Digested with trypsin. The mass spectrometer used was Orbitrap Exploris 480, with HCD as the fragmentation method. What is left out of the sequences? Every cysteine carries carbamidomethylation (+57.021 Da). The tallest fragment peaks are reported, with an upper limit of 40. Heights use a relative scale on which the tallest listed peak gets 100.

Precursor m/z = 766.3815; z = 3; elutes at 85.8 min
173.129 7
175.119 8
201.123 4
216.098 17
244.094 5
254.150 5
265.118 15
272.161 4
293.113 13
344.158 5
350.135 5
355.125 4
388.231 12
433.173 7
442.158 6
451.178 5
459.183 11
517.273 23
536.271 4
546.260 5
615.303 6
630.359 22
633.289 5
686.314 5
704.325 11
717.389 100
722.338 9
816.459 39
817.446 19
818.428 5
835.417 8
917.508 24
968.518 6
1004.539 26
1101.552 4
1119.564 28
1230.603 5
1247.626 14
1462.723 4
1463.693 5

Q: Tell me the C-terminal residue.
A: R, arginine.

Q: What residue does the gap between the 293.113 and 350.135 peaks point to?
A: The residue mass of glycine (G) is 57.021, which matches the gap of 57.022.

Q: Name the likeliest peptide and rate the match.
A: YEGTLSAISQQDSTVSLENVR
Estimated probability: 0.99

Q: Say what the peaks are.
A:
  175.119 y1
  388.231 y3
  517.273 y4
  630.359 y5
  717.389 y6
  816.459 y7
  917.508 y8
  1004.539 y9
  1119.564 y10
  1247.626 y11
  1462.723 y13
  293.113 b2
  350.135 b3
  722.338 b7
  835.417 b8
  1101.552 y10-18
  1230.603 y11-17
  433.173 b4-18
  546.260 b5-18
  633.289 b6-18
  704.325 b7-18
  265.118 a2
  173.129 internal LS-28
  201.123 internal LS
  216.098 internal SQ
  244.094 internal QD
  254.150 internal GTL-18
  272.161 internal GTL
  344.158 internal SQQ
  459.183 internal SQQD